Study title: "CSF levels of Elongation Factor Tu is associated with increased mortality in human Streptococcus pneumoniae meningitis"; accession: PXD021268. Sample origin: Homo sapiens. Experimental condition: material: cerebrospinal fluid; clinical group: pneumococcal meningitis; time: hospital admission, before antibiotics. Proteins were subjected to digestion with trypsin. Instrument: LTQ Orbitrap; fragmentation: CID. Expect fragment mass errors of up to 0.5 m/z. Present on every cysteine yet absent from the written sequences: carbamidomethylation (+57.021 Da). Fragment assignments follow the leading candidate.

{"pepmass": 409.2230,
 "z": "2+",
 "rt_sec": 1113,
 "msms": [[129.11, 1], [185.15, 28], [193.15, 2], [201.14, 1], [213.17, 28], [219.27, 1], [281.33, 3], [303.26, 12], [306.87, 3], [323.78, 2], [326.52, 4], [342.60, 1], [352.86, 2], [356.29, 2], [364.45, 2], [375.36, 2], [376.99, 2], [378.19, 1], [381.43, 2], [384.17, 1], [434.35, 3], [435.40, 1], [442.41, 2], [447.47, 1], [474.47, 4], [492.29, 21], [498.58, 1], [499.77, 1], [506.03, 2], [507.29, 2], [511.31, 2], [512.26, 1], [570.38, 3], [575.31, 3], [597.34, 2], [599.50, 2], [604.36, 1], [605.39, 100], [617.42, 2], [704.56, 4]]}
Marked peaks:
mz,ion
492.29,y4
605.39,y5 +I
303.26,y5^2
704.56,y6 +V
352.86,y6^2
213.17,b2 +IV
326.52,b3 +I
185.15,a2
Proposed peptides:
- IVIGQCK 99%
PTMs: only the fixed ones
Formula: C35H64N10O10S
Theoretical neutral mass: 816.4528 Da
Error: -26.0 ppm
Matched intensity: 77%
Bonds covered: 3 of 6
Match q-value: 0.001
From protein: Histidine-rich glycoprotein (HRG, P04196)
Location: 100-106
Protein's organism: Homo sapiens
Order not fixed by the main ion series: G4-K7